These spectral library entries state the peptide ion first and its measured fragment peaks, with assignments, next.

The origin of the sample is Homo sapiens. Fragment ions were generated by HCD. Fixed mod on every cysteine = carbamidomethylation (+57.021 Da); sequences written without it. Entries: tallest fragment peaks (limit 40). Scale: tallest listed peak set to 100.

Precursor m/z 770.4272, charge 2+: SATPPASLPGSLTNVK
    129.103;9.8 "y1-18"
    130.087;6.7 "y1-17"
    141.103;4.9 "internal PA-28"
    147.114;10.8 "y1"
    159.077;6.9 "b2"
    169.098;7.8 "internal PA"
    181.098;4.8
    195.114;5.8 "internal PP"
    209.093;8.4
    238.120;9.9 "internal PAS-18"
    242.115;6.1 "b3-18"
    246.182;5.7 "y2"
    256.131;13.1 "internal PAS"
    266.152;16.1 "internal PPA"
    335.172;7.3
    341.222;6.3
    351.206;8.9
    353.184;12.8 "internal PPAS"
    360.226;7.3 "y3"
    369.216;5.1 "internal PASL"
    438.280;11.5
    448.257;13.5
    461.273;9.2 "y4"
    466.270;15.8 "internal PPASL"
    570.294;5.3 "internal PGSLTN"
    592.342;8.9 "y12(2+)"
    631.863;5.2 "y13-18(2+)"
    640.869;97.0 "y13(2+)"
    669.359;11.9
    707.377;8.5 "b8-18"
    797.461;9.4 "y8-18"
    798.445;7.5 "y8-17"
    815.467;100.0 "y8"
    903.491;5.5
    928.555;11.4 "y9"
    1015.585;16.6 "y10"
    1035.551;12.4
    1086.618;11.8 "y11"
    1183.675;27.5 "y12"
    1280.732;6.9 "y13"
Chance of being right: 0.99

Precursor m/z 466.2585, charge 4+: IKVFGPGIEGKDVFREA
    102.055;12.6 "E immonium"
    104.053;11.4
    110.071;12.4
    120.080;95.9 "F immonium"
    127.086;10.0 "internal GP-28"
    129.102;100.0
    132.101;12.4
    136.075;40.1
    137.116;26.7
    143.117;28.4 "internal GI-28"
    155.081;16.3 "internal GP"
    166.085;10.2
    171.111;13.0 "internal GI"
    181.138;10.6
    183.148;11.9
    186.122;11.5 "internal GK"
    199.179;12.5
    201.123;9.8
    205.097;10.6 "internal FG"
    263.139;17.4
    279.133;19.7
    375.197;10.1 "y3"
    439.896;11.1 "y12(3+)"
    460.255;13.8
    461.243;18.2 "y8(2+)"
    502.247;9.0
    515.774;12.1
    516.756;25.3 "y9-18(2+)"
    522.265;27.4 "y4"
    525.761;9.6 "y9(2+)"
    545.342;9.2 "b5"
    589.302;11.4
    610.814;27.4 "y11(2+)"
    621.333;21.4 "y5"
    653.409;12.5
    659.338;13.0 "y12(2+)"
    736.358;33.5 "y6"
    761.382;8.9 "y14(2+)"
    921.473;14.6 "y8"
    1050.520;15.0 "y9"
Chance of being right: 0.98

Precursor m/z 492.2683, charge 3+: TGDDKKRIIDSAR
    106.050;21.1
    110.071;12.1
    129.102;78.3
    131.081;37.2 "a2"
    136.075;23.0
    137.116;31.3
    159.075;52.3 "b2"
    173.128;12.4
    175.118;30.3 "y1"
    274.101;15.7 "b3"
    297.154;13.4
    333.186;75.8 "y3"
    357.220;10.2
    362.894;18.8
    389.129;12.2 "b4"
    401.241;20.5
    401.572;25.8
    415.743;20.3 "y7(2+)"
    439.578;26.5 "y11(3+)"
    448.213;23.2 "y4"
    452.581;10.1
    458.585;94.5 "y12(3+)"
    477.595;20.2
    479.791;58.8 "y8(2+)"
    480.285;14.1
    480.591;19.4
    486.266;51.9 "p-18(3+)"
    543.838;72.9 "y9(2+)"
    561.299;16.7 "y5"
    571.809;13.3 "b10(2+)"
    601.351;67.8 "y10(2+)"
    650.357;17.2 "y11-17(2+)"
    650.844;12.4 "b12(2+)"
    658.865;79.5 "y11(2+)"
    674.377;14.5 "y6"
    678.864;19.1 "y12-17(2+)"
    687.373;100.0 "y12(2+)"
    688.386;16.3
    805.387;10.8
    1041.554;11.9
Chance of being right: 0.99